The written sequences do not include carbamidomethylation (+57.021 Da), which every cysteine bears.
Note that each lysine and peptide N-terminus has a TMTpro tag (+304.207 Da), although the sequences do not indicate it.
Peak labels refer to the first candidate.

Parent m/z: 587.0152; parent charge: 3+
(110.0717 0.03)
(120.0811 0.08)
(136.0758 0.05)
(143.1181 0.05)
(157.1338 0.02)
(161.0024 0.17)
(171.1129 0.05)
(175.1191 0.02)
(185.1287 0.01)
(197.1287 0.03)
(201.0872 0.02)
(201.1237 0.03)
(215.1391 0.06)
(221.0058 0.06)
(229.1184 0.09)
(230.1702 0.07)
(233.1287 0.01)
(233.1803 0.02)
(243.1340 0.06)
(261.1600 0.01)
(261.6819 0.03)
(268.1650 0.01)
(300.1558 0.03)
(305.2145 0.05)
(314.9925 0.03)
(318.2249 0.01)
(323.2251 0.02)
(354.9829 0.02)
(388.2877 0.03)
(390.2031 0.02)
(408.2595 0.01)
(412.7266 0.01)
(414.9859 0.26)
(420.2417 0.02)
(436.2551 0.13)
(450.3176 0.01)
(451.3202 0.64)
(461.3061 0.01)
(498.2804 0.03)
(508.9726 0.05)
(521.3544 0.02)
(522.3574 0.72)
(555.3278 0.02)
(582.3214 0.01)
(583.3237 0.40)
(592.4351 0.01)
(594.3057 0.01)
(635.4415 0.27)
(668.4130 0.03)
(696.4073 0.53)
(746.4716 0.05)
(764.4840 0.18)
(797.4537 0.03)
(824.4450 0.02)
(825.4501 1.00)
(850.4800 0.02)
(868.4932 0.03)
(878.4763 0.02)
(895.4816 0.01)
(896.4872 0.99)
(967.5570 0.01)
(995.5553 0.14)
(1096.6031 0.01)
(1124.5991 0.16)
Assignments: b4 at 825.4501 | b5 at 896.4872 | y2 at 522.3574 | y1 at 451.3202 | b3 at 696.4073 | b2 at 583.3237 | y3 at 635.4415 | y4 at 764.4840 | b7 at 1124.5991 | b6 at 995.5553 | b1 at 436.2551 | internal VE at 229.1184 | Imm-F at 120.0811 | internal LE at 243.1340 | internal LE-CO at 215.1391 | tag ion at 305.2145 | internal AV-CO at 143.1181 | internal AV at 171.1129 | y4-H2O at 746.4716 | internal VE-CO at 201.1237 | y2++ at 261.6819 | a5 at 868.4932 | internal EAV at 300.1558 | a4 at 797.4537 | a3 at 668.4130 | internal EA at 201.0872 | b5-H2O at 878.4763 | internal LA-CO at 157.1338 | a2 at 555.3278 | internal FLE at 390.2031 | y3++ at 318.2249 | a6 at 967.5570 | a7 at 1096.6031 | internal FL at 261.1600 | a1 at 408.2595 | internal LA at 185.1287
Peptide: MFLEAVELAK - confident, 99%
Intensity explained: 85%; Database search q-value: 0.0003; Protein: Alpha-aminoadipic semialdehyde dehydrogenase (ALDH7A1, A0A9F2KV25); Location: 384-393; Organism: Python bivittatus; Neutral mass: 1758.024 Da; Order not fixed by the main ion series: none

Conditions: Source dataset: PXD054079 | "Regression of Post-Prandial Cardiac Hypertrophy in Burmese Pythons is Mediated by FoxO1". Sample organism: Python bivittatus. Conditions of this sample: material: heart ventricle tissue; mixed: pooled feeding timepoints (TMT multiplex). Protein digestion was performed with trypsin. Acquisition instrument: Q Exactive HF-X. The peak lists were processed by MaxQuant, which moves fragments of known charge to their 1+ m/z.